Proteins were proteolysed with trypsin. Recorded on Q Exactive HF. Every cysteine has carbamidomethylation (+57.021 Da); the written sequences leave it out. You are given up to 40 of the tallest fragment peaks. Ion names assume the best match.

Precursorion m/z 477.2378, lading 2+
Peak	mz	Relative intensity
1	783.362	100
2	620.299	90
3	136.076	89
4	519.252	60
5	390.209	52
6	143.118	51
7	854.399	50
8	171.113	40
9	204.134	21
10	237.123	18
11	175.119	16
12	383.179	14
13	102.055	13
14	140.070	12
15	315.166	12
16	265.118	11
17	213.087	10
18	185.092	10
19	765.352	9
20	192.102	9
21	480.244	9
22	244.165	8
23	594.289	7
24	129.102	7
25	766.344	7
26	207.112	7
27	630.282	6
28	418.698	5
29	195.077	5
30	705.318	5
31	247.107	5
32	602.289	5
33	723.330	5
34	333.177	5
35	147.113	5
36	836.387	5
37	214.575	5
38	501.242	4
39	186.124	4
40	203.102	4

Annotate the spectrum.
102.06,imm(E)
136.08,imm(Y)
143.12,a2
171.11,b2
175.12,y1
237.12,YT-28 internal
247.11,YT-18 internal
265.12,YT internal
383.18,y7-18^2
390.21,y4
418.70,y8-18^2
501.24,y5-18
519.25,y5
602.29,y6-18
620.30,y6
765.35,y7-18
783.36,y7
836.39,y8-18
854.40,y8

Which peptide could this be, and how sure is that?
VAYTEGSAR [high]

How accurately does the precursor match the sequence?
Calculation gives m/z 477.2380, hence an error of -0.4 ppm.